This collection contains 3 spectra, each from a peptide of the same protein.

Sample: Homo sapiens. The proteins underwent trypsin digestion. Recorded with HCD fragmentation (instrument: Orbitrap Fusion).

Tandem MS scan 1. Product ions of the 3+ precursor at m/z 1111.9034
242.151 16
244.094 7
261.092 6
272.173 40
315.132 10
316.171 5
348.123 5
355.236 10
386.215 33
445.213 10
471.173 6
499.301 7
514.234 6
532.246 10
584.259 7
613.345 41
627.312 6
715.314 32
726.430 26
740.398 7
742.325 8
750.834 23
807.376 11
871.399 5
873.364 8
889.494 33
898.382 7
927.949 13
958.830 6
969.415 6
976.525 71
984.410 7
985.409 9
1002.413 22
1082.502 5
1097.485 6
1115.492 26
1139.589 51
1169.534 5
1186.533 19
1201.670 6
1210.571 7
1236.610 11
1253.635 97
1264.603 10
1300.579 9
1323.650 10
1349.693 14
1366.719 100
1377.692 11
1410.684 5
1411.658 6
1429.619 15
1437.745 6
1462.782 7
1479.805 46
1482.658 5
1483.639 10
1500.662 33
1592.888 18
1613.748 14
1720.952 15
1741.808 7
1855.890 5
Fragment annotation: 1366.719 -> y11, 1253.635 -> y10, 976.525 -> y8, 1139.589 -> y9, 1479.805 -> y12, 613.345 -> y5, 272.173 -> y2, 1500.662 -> b14, 386.215 -> y3, 889.494 -> y7, 726.430 -> y6, 1115.492 -> b10, 1002.413 -> b9, 1186.533 -> b11, 1592.888 -> y13, 242.151 -> int. IQ, 1720.952 -> y14, 1429.619 -> b13, 1613.748 -> b15, 1349.693 -> y11-NH3, 1236.610 -> y10-NH3, 532.246 -> b5, 445.213 -> b4, 1483.639 -> b14-NH3, 315.132 -> int. ANE, 355.236 -> int. IQL, 1300.579 -> b12, 873.364 -> b8, 740.398 -> y12(2+), 1462.782 -> y12-NH3, 1741.808 -> b16, 499.301 -> y4, 984.410 -> b9-H2O, 244.094 -> int. NE, 584.259 -> int. PDEEI, 471.173 -> int. PDEE, 261.092 -> int. ME, 514.234 -> b5-H2O, 1097.485 -> b10-H2O, 1482.658 -> b14-H2O, 348.123 -> int. MES, 316.171 -> b3
Suggested sequence: IAMESPDEEIANEAIQLIINYSYINLNPR 0.99

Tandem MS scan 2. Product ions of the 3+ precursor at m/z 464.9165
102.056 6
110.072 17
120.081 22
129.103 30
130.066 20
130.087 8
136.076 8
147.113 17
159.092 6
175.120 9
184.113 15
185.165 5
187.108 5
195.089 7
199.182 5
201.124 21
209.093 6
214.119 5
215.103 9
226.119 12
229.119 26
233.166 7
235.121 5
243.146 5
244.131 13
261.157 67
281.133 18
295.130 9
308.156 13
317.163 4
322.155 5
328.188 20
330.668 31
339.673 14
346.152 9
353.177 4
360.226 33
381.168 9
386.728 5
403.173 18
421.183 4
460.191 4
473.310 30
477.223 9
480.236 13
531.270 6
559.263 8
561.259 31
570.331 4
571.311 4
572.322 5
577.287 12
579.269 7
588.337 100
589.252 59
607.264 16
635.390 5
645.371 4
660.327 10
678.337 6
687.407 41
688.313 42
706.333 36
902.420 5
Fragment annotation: 588.337 -> y5, 261.157 -> y2, 589.252 -> b5-H2O, 687.407 -> y6, 706.333 -> b6, 360.226 -> y3, 473.310 -> y4, 129.103 -> y1-H2O, 229.119 -> int. DL, 201.124 -> int. DL-CO, 328.188 -> int. VDL, 403.173 -> b4-H2O, 147.113 -> y1, 110.072 -> Imm-H, 607.264 -> b5, 244.131 -> y2-NH3, 480.236 -> int. HGWV, 577.287 -> int. PHGWV, 381.168 -> int. HGW, 215.103 -> int. VD, 346.152 -> b3-H2O, 295.130 -> b5-H2O(2+), 130.087 -> y1-NH3, 195.089 -> int. HG, 579.269 -> a5, 102.056 -> a1, 159.092 -> Imm-W, 678.337 -> a6, 209.093 -> b2-H2O, 214.119 -> int. VN, 243.146 -> y2-H2O, 187.108 -> int. VD-CO, 902.420 -> b8-H2O, 235.121 -> int. PH, 570.331 -> y5-H2O, 571.311 -> y5-NH3, 421.183 -> b4
Suggested sequence: EPHGWVVDLVNK 0.99

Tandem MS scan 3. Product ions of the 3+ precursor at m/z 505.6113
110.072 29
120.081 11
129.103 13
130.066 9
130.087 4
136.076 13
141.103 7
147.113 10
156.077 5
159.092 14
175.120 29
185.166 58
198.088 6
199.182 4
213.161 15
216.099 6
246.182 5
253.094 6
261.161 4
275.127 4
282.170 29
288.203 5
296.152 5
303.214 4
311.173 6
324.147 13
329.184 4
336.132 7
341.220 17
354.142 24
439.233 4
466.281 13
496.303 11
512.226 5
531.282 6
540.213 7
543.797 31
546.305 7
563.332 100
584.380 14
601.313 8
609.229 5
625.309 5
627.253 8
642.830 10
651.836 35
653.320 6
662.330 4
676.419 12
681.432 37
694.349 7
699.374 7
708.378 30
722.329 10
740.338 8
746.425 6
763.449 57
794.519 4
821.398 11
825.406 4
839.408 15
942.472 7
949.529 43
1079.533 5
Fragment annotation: 563.332 -> y4, 185.166 -> a2, 763.449 -> y6, 949.529 -> y7, 651.836 -> y10(2+), 543.797 -> y8(2+), 708.378 -> y11(2+), 175.120 -> y1, 110.072 -> Imm-H, 282.170 -> y4(2+), 354.142 -> int. TDH, 213.161 -> b2, 839.408 -> b7, 159.092 -> Imm-W, 324.147 -> int. HW, 466.281 -> y3, 136.076 -> Imm-Y, 676.419 -> y5, 821.398 -> b7-H2O, 642.830 -> y10-H2O(2+), 601.313 -> y9(2+), 546.305 -> y4-NH3, 699.374 -> y11-H2O(2+), 336.132 -> int. TDH-H2O, 253.094 -> int. DH, 746.425 -> y6-NH3, 296.152 -> int. HW-CO, 303.214 -> y2
Suggested sequence: VLTDHWSIPYKR 0.99
Likely also present: QSLPPGLAVK (2+, m/z 505.31): 147.113 -> y1, 216.099 -> b2, 246.182 -> y2, 329.184 -> b3, 584.380 -> y6, 681.432 -> y7, 794.519 -> y8

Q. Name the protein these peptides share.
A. Ubiquitin carboxyl-terminal hydrolase 24 (USP24, Q9UPU5).